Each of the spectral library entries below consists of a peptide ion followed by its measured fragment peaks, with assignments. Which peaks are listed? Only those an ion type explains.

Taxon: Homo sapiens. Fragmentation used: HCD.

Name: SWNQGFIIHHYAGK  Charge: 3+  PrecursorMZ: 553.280
101.072 4 Imm-Q
110.072 24 Imm-H
120.081 37 Imm-F
129.066 4 int AG
129.103 40 y_1-H2O
130.086 11 y_1-NH3
136.076 7 Imm-Y
147.113 18 y_1
159.092 15 Imm-W
186.124 5 y_2-H2O
204.135 20 y_2
243.109 24 int NQ
246.124 100 a_2
274.119 50 b_2
275.171 12 y_3
300.130 10 int NQG
318.183 5 int GFI
333.155 4 int QGF
356.680 8 y_6++
413.221 5 y_7++
438.237 13 y_4
447.199 6 int NQGF
469.766 5 y_8++
571.810 16 y_10++
575.294 21 y_5
627.329 16 y_11-NH3++
635.842 6 y_11++
684.350 12 y_12-NH3++
692.860 29 y_12++
712.353 21 y_6
825.436 15 y_7
938.524 10 y_8
1142.613 13 y_10
How sure: 99%

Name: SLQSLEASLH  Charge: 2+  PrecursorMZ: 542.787
110.072 13 Imm-H
156.077 47 y_1
173.129 100 a_2
198.088 6 int QS-H2O
201.124 35 b_2
215.139 1 int LE-CO
216.099 5 int QS
242.150 4 int LQ
243.135 5 int LE
251.150 1 y_2-H2O
269.161 14 y_2
311.171 5 b_3-H2O
312.154 5 b_3-NH3
314.171 2 int LEA
329.182 9 b_3
356.194 18 y_3
398.202 5 b_4-H2O
409.221 3 y_4-H2O
416.213 4 b_4
427.231 24 y_4
433.723 34 y_8-H2O++
442.730 1 y_8++
511.290 1 b_5-H2O
512.274 3 b_5-NH3
538.264 11 y_5-H2O
556.275 28 y_5
669.360 13 y_6
711.369 4 b_7-H2O
738.378 3 y_7-H2O
756.391 40 y_7
866.444 8 y_8-H2O
867.426 23 y_8-NH3
884.448 12 y_8
How sure: 99%

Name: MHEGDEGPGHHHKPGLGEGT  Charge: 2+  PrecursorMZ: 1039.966
268.168 3 int PGL
269.108 31 b_2
398.152 19 b_3
454.233 8 int PGLGE
455.176 2 b_4
511.255 3 int PGLGEG
570.201 33 b_5
612.303 7 y_7-H2O
630.313 100 y_7
699.245 14 b_6
725.314 3 b_13++
746.361 3 y_15-H2O++
756.267 9 b_7
758.410 26 y_8
802.346 3 b_15++
841.392 13 y_17++
858.892 22 b_16++
887.403 10 b_17++
895.461 17 y_9
896.910 10 y_18-H2O++
905.916 29 y_18++
951.923 20 b_18++
974.446 15 y_19++
980.435 8 b_19++
1019.412 3 a_10
1030.958 50 precursor-H2O++
1032.530 16 y_10
1047.400 14 b_10
1156.462 3 a_11
1184.462 16 b_11
1321.518 19 b_12
1323.665 13 y_13
1380.687 20 y_14
1431.605 3 b_13-H2O
1449.618 72 b_13
1509.726 15 y_15
1681.775 10 y_17
1810.826 5 y_18
How sure: 99%

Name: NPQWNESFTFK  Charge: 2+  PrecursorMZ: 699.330
120.081 85 Imm-F
129.102 51 y_1-H2O
130.086 21 y_1-NH3
147.113 39 y_1
159.091 17 Imm-W
184.108 17 a_2
195.076 21 b_2-NH3
212.102 16 b_2
294.181 33 y_2
323.134 42 b_3-NH3
340.160 29 b_3
395.229 33 y_3
542.295 17 y_4
629.331 35 y_5
633.793 8 y_10-NH3++
642.304 44 y_10++
758.372 27 y_6
872.415 68 y_7
1058.494 100 y_8
1186.557 8 y_9
How sure: 99%